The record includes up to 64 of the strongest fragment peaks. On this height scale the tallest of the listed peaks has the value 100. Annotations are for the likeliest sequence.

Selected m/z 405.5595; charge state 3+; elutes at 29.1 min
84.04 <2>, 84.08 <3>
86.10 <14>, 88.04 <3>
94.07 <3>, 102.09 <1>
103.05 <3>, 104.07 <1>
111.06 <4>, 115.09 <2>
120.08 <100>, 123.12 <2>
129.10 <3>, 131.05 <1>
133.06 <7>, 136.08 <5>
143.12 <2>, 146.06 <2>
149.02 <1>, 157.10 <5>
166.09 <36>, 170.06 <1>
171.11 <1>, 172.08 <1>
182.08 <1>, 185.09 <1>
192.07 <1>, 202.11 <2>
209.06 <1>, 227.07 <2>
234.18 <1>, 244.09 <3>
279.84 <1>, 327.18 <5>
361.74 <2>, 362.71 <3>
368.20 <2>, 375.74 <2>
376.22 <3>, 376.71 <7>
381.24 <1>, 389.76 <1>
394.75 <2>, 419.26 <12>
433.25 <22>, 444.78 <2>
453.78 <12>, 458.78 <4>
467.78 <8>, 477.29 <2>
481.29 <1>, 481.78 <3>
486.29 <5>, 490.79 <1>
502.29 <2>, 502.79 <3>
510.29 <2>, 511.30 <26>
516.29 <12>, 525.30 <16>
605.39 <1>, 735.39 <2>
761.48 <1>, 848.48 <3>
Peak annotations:
166.09	y1
486.29	y8++
244.09	b2
327.18	b5++
376.71	b6++
433.25	b7++
481.78	b8++
525.30	b9++
477.29	y8-H2O++
227.07	b2-NH3
735.39	b6-NH3
368.20	b6-NH3++
848.48	b7-NH3
516.29	b9-H2O++
88.04	a1
157.10	internal PS-CO
185.09	internal PS
84.04	Imm-Q-NH3
86.10	Imm-L/I
120.08	Imm-F
Interpretation: DQPRRVLPSF [almost certain, 99%]
PTMs: none
Cleavages seen: 6 of 9
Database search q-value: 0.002
Protein match: Sentrin-specific protease 2 (SENP2, Q9HC62)
Protein positions: 140-149
Species: Homo sapiens
Observed mass: 1213.657 Da
Stretches of unproven order: D1-Q2, P3-R5

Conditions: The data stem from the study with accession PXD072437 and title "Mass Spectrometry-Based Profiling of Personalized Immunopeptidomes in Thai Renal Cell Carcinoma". Organism(s): Homo sapiens. The sample: material: kidney tumour tissue; clinical group: renal cell carcinoma; extract: HLA class I immunopeptides (W6/32 immunoprecipitation); fraction: 3. Protease: none. Measured on Q Exactive HF.